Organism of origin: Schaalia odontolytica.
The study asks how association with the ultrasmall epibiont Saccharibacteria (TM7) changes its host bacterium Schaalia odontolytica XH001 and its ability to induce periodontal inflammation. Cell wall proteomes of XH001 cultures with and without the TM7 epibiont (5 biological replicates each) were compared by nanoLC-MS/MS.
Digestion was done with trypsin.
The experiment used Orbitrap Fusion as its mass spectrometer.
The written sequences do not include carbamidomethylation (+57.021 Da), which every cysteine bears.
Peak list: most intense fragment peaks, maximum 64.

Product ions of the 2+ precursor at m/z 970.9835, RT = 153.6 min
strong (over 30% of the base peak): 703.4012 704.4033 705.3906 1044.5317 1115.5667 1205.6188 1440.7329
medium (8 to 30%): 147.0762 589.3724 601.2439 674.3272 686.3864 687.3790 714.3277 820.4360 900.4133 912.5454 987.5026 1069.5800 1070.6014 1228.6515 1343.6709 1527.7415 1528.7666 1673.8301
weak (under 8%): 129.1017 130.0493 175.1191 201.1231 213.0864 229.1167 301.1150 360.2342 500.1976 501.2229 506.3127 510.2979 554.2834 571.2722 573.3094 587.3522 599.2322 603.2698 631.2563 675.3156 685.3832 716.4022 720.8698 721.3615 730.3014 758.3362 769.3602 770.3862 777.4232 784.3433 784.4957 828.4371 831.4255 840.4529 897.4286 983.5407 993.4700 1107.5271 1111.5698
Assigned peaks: {"y14": 1440.73, "y11": 1115.57, "y10": 1044.53, "y15": 1527.74, "y12": 1228.65, "y13": 1343.67, "y9": 987.50, "b11-H2O": 993.47, "y7": 831.43, "y6": 716.40, "a2": 201.12, "y14^2": 720.87, "int. PD": 213.09, "b9": 897.43, "y5": 587.35, "b2": 229.12, "int. DGQ": 301.12, "y1": 175.12, "b5": 501.22}
Peptide call: LDGQSPDIAGGVDEALEVR
How sure: 99%
Elemental formula: C81H133N23O32 | Precursor mass error: +1.9 ppm | From protein: S-adenosylmethionine synthase (metK, A0A2X0UGE2) | Position in protein: 96-114 | Protein's organism: Schaalia odontolytica | Measured neutral mass: 1939.952 Da | Cleavage: one end was not made by the enzyme | Residues whose order the peaks leave open: L1-D2, G3-Q4, G11-V12, A15-V18